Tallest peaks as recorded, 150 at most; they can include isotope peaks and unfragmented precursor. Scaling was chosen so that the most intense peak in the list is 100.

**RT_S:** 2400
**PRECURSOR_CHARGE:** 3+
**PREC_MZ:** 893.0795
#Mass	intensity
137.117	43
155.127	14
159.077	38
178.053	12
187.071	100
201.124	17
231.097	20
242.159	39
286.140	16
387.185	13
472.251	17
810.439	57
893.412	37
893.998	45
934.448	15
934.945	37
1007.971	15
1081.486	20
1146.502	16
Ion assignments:
m/z 137.117: y1-H2O
m/z 155.127: y1
m/z 159.077: a2
m/z 187.071: b2
m/z 201.124: internal VT
m/z 231.097: internal TE
m/z 242.159: y2
m/z 286.140: b3
m/z 387.185: b4
m/z 472.251: y4
m/z 810.439: y8
m/z 934.448: y17^2+
m/z 1007.971: y18^2+
m/z 1081.486: y19^2+
Rank 1: GEVTEM(ox)FSYEESNPK(+8)DPAAVTESK(+8)
P(correct): 0.90
Modifications: oxidation on M6, a heavy SILAC label on K15 and a heavy SILAC label on K24; Calculated mass: 2676.2084 Da; Intensity explained: 74%

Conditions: The study looks for host proteins near annexin A3 (ANXA3) in hepatitis C virus-infected hepatoma cells, using BioID2 proximity labeling with SILAC quantification. ANXA3-BioID2 or BioID2-only cells, HCV-infected or uninfected, were biotin-labeled. The sample: organism: Homo sapiens; hepatitis C virus; strain: Huh7.5; material: cell lysate streptavidin pull-down; extract: biotinylated proteins, streptavidin enrichment, in-gel trypsin digest. The proteins were cleaved with trypsin. MS instrument: Q Exactive | fragmentation: HCD.